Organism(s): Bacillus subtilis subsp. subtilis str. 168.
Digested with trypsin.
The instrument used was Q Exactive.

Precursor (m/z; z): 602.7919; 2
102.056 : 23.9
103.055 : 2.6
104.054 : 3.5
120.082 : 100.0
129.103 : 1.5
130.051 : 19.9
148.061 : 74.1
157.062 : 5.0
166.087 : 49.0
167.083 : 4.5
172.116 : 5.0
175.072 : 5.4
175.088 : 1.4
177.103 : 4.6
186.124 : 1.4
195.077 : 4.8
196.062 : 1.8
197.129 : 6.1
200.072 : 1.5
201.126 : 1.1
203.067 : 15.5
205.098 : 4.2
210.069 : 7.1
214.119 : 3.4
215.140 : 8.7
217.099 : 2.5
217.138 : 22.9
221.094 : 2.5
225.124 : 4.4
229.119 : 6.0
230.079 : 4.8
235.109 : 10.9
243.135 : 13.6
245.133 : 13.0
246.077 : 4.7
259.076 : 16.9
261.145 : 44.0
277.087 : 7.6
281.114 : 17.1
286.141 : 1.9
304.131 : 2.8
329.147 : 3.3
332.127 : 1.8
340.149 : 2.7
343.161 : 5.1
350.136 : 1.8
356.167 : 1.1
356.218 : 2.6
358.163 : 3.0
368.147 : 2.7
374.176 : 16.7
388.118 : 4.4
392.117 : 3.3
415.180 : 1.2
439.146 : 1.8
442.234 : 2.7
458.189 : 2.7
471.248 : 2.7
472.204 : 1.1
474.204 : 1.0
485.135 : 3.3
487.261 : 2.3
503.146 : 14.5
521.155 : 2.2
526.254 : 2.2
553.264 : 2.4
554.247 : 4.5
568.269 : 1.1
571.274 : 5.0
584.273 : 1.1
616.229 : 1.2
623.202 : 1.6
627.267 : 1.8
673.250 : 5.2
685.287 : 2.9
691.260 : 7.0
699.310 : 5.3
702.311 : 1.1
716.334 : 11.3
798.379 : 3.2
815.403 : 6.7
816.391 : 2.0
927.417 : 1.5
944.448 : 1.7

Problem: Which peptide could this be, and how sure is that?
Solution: MLELDNVELE - 99%

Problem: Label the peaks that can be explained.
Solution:
mz,ion
148.061,y_1
261.145,y_2
102.056,imm. E
217.138,a_2
130.051,y_1-H2O
374.176,b_3
243.135,y_2-H2O
245.133,b_2
716.334,b_6
815.403,b_7
699.310,b_6-NH3
343.161,int LDN
104.054,imm. M
329.147,int DNV
798.379,b_7-NH3
358.163,int ELD
458.189,int DNVE
442.234,int LDNV
340.149,int ELD-H2O
471.248,y_4-H2O
356.218,int LEL
487.261,b_4
944.448,b_8
927.417,b_8-NH3
472.204,int ELDN
356.167,b_3-H2O
584.273,b_5-H2O

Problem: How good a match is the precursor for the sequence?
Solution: The deviation from the calculated m/z of 602.7919 is 0.0 ppm.

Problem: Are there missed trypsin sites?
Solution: No missed cleavages.

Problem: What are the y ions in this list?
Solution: y1 and y2.

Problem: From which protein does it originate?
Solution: ATP-dependent Clp protease ATP-binding subunit ClpX (clpX, P50866), residues 334 to 343.